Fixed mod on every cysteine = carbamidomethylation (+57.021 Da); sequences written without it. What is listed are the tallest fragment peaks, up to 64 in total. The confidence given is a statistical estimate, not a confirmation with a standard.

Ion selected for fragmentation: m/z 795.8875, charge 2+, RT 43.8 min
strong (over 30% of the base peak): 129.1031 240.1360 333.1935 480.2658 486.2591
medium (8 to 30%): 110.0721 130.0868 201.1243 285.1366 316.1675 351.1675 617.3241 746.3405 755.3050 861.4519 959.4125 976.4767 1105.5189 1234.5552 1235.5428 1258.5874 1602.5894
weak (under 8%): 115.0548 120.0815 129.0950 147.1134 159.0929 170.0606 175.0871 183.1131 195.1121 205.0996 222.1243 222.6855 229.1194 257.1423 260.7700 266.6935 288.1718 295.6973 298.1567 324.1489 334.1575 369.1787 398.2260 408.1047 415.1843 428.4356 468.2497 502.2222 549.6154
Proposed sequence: VEKEEDMIHFWK
Certainty: 99%
Modifications: none | Monoisotopic mass: 1589.7548 Da | Bonds covered: 9 of 11 | Protein: NMDA receptor synaptonuclear signaling and neuronal migration factor (NSMF, Q6X4W1) | Position in protein: 431-442 | Observed mass: 1589.760 Da | Order not shown by the fragments: V1-E2, M7-I8
Peak annotations:
147.11: y1
333.19: y2
480.27: y3
617.32: y4
861.45: y6
976.48: y7
1105.52: y8
1234.56: y9
229.12: b2
486.26: b4
1258.59: b10
129.10: y1-H2O
130.09: y1-NH3
316.17: y2-NH3
468.25: b4-H2O
201.12: a2
257.14: int HF-CO
285.14: int HF
334.16: int FW
110.07: immonium H
120.08: immonium F
159.09: immonium W

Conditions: Species sampled: Homo sapiens. The digest was prepared with trypsin. The technique used to fragment the peptides was HCD.